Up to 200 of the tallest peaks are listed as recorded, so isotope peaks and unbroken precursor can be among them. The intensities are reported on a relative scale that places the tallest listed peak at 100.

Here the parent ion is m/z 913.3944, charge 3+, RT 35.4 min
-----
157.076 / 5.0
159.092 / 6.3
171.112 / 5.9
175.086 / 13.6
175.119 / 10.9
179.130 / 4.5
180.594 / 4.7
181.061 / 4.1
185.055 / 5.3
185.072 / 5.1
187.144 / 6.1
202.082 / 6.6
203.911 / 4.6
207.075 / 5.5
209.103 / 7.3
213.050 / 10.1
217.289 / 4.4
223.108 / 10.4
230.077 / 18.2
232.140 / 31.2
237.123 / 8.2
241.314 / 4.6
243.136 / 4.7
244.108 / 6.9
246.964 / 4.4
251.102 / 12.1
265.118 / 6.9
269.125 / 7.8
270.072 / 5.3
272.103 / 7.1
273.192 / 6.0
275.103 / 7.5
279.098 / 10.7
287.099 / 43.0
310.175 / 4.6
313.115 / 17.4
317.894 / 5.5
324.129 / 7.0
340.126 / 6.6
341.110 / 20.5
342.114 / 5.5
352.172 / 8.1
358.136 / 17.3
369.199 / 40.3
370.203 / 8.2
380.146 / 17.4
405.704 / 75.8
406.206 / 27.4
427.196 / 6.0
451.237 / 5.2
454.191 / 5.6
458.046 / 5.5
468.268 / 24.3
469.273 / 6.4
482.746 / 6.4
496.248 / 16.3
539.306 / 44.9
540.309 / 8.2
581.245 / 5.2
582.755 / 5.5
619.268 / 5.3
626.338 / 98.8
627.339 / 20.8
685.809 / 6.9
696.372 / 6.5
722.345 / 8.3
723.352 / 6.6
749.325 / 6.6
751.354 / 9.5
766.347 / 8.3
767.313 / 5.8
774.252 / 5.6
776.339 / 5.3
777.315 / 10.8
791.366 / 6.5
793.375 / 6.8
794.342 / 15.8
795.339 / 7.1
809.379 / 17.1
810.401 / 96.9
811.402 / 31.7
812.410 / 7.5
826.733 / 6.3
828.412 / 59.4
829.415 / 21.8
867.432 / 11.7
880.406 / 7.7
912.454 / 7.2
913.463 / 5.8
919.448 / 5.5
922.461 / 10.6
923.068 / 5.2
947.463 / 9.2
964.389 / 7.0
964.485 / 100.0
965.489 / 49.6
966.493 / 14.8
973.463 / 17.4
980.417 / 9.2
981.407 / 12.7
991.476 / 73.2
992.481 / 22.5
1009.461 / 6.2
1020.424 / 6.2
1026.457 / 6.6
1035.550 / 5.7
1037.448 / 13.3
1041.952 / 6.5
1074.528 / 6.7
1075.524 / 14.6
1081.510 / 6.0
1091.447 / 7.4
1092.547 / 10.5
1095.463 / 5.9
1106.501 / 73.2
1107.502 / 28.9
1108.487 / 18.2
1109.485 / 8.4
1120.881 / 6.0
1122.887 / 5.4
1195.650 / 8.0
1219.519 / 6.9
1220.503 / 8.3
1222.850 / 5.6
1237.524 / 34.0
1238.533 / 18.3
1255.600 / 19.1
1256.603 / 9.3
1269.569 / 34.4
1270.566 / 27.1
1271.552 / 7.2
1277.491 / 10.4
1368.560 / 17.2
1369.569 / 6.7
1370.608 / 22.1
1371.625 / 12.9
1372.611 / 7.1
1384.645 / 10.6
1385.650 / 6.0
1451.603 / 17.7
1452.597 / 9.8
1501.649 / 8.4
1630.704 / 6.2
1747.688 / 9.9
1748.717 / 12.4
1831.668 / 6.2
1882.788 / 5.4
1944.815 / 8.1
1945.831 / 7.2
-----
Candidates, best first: {"DNGALDAHWGAEMTYDYW[Oxidation]SAVHGR": 0.99}
PTMs: oxidation on W18
Share of listed intensity explained: 67%
Bonds covered: 19 of 23
Species: Flavobacterium johnsoniae
Observed mass: 2737.161 Da
Residues whose order the peaks leave open: D1-N2, L5-H8
Interpreted peaks:
175.119: y1
232.140: y2
369.199: y3
468.268: y4
539.306: y5
626.338: y6
828.412: y7
991.476: y8
1106.501: y9
1269.569: y10
1370.608: y11
685.809: y11++
1501.649: y12
1630.704: y13
1944.815: y16
230.077: b2
287.099: b3
358.136: b4
794.342: b8
980.417: b9
1037.448: b10
1108.487: b11
1237.524: b12
619.268: b12++
1368.560: b13
1747.688: b16
352.172: y3-NH3
451.237: y4-NH3
810.401: y7-H2O
405.704: y7-H2O++
973.463: y8-H2O
213.050: b2-NH3
270.072: b3-NH3
340.126: b4-H2O
341.110: b4-NH3
454.191: b5-NH3
776.339: b8-H2O
777.315: b8-NH3
1020.424: b10-NH3
1091.447: b11-NH3
1219.519: b12-H2O
1220.503: b12-NH3
1451.603: b14-H2O
202.082: a2
766.347: a8
171.112: internal-AV
209.103: internal-AH
237.123: internal-TY-CO
244.108: internal-WG
251.102: internal-YD-CO
265.118: internal-TY
279.098: internal-YD
324.129: internal-DAH
380.146: internal-TYD
159.092: imm(W)
342.114: b4-NH3 13C
370.203: y3 13C
406.206: y7-H2O++ 13C
469.273: y4 13C
540.309: y5 13C
627.339: y6 13C
795.339: b8 13C
811.402: y7-H2O 13C
812.410: y7-H2O 13C2
829.415: y7 13C
992.481: y8 13C
1107.502: y9 13C
1109.485: b11 13C
1238.533: b12 13C
1270.566: y10 13C
1369.569: b13 13C
1452.597: b14-H2O 13C
1945.831: y16 13C

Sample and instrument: Material from Flavobacterium johnsoniae UW101 was analysed. The sample: strain: UW101; extract: SDS-PAGE gel bands, trypsin digest. Proteolysis was carried out with trypsin. Note that the instrument was Orbitrap Fusion Lumos.